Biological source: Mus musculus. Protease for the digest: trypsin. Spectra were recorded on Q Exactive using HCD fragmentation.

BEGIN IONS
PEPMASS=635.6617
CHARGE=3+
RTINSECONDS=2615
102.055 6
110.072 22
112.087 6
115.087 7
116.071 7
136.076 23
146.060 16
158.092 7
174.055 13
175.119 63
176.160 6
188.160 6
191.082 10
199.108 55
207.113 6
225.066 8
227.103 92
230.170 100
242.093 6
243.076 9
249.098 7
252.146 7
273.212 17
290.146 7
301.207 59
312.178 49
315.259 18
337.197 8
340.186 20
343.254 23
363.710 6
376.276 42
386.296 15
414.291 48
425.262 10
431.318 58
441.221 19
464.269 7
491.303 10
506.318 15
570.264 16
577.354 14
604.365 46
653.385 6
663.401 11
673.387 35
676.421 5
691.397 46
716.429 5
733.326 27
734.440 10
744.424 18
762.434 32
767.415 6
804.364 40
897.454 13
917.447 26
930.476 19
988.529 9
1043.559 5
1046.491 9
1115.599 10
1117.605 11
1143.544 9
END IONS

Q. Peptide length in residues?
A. Residues: 14.

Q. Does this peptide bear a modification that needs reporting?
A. Yes, the following: a TMT 6/10/11-plex tag on the N-terminus and oxidation to kynurenine on W3.

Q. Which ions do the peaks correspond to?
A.
y1 +R 175.12
y2 +H 312.18
y3 +E 441.22
y4 +E 570.26
y5 +Y 733.33
y6 +A 804.36
y7 +L 917.45
y8 +E 1046.49
y9 +P 1143.54
b1 +(tmt)-A 301.21
b2 +I 414.29
b3 +W(kyn) 604.37
b4 +S 691.40
b5 +A 762.43
b7 +PE 988.53
y1-17 158.09
b4-18 673.39
b5-18 744.42
a1 273.21
a2 386.30
a4 663.40
a5 734.44
internal-PE-28 199.11
internal-PE 227.10
internal-PEL 340.19
immonium E 102.06
immonium H 110.07
immonium R-17 112.09
immonium Y 136.08
whole tag 230.17

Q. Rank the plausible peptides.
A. {"(tmt)-AIW(kyn)SAPELAYEEHR": 0.90}

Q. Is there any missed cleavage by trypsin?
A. Missed sites: 0.

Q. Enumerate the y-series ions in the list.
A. y1, y2, y3, y4, y5, y6, y7, y8 and y9.

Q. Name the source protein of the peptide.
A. Xaa-Arg dipeptidase (Pm20d2, A3KG59), residues 43 to 56.